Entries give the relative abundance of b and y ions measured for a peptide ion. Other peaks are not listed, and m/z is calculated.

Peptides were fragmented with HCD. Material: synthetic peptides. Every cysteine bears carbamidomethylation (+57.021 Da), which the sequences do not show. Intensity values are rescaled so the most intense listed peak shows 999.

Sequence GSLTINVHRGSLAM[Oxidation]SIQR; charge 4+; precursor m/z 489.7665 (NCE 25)
145.0608 244 b2
175.1190 64 y1
252.1505 32 y4++
258.1448 32 b3
303.1775 500 y2
325.6682 106 y5++
359.1925 64 b4
361.1867 21 y6++
416.2616 181 y3
436.2457 21 b13+++
485.2575 181 b14+++
489.7776 128 b9++
495.5965 138 y13+++
503.2936 691 y4
533.2912 319 y14+++
561.8044 42 b11++
566.9738 999 y15+++
567.8060 42 y10++
586.3195 42 b6
604.6685 733 y16+++
618.3464 85 b12++
636.3355 244 y11++
650.3290 117 y5
653.8649 489 b13++
685.8697 128 y12++
721.3661 42 y6
727.3826 128 b14++
742.8912 478 y13++
770.8987 106 b15++
799.4332 106 y14++
849.9570 64 y15++

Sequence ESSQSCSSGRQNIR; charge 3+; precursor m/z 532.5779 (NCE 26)
217.0819 40 b2
372.2172 50 y6++
415.7332 130 y7++
459.2492 250 y8++
539.2645 400 y9++
582.7806 999 y10++
646.8098 200 y11++
690.3259 360 y12++
733.8419 120 y13++

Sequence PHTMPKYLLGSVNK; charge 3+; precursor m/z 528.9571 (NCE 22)
147.1128 139 y1
235.1190 527 b2
261.1557 83 y2
336.1666 55 b3
346.6811 83 b6++
365.7265 28 y7++
428.2127 250 b7++
447.2562 250 y4
467.2071 222 b4
484.7548 389 b8++
504.2776 721 y5
541.2968 472 b9++
559.8320 278 y10++
564.2599 55 b5
569.8075 55 b10++
613.3235 55 b11++
617.3617 527 y6
625.3523 111 y11++
662.8577 111 b12++
675.8762 999 y12++
692.3549 250 b6
719.8792 111 b13++
730.4457 278 y7
744.4056 139 y13++
855.4182 28 b7
893.5091 139 y8

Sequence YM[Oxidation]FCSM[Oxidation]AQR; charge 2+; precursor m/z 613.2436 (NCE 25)
175.1190 70 y1
303.1775 40 y2
311.1060 529 b2
374.2146 60 y3
458.1744 120 b3
521.2501 40 y4
531.7119 210 y8++
608.2820 170 y5
618.2051 30 b4
768.3127 270 y6
915.3812 999 y7
1062.4165 30 y8

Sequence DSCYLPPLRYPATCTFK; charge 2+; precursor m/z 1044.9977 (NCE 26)
147.1128 130 y1
294.1812 140 y2
363.0969 280 b3
395.2289 100 y3
526.1602 300 b4
555.2595 80 y4
639.2443 190 b5
656.3073 70 y5
725.8792 639 y12++
782.4213 90 y13++
824.3971 100 y7
943.9682 70 y15++
987.4604 290 y8
1102.5350 60 b9
1143.5615 60 y9
1265.5983 80 b10
1353.6984 120 y11
1433.6882 120 b12
1450.7511 999 y12
1694.7665 50 b14

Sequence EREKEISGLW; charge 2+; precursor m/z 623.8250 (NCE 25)
205.0972 539 y1
286.1510 20 b2
318.1812 190 y2
415.1936 20 b3
436.7273 20 b7++
462.2347 70 y4
465.2380 250 b8++
521.7800 999 b9++
543.2885 40 b4
559.3036 140 y9++
672.3311 90 b5
785.4152 210 b6
872.4472 140 b7
929.4687 450 b8
1042.5527 569 b9

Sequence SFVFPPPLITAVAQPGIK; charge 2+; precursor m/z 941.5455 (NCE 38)
147.1128 80 y1
235.1077 999 b2
260.1969 40 y2
317.2183 40 y3
334.1761 370 b3
414.2711 629 y4
542.3297 50 y5
604.3741 40 y12++
613.3668 140 y6
652.9005 589 y13++
701.4268 110 y14++
712.4352 90 y7
783.4723 100 y8
884.5200 250 y9
997.6041 120 y10
1110.6881 50 y11
1207.7408 170 y12
1304.7937 140 y13
1401.8464 130 y14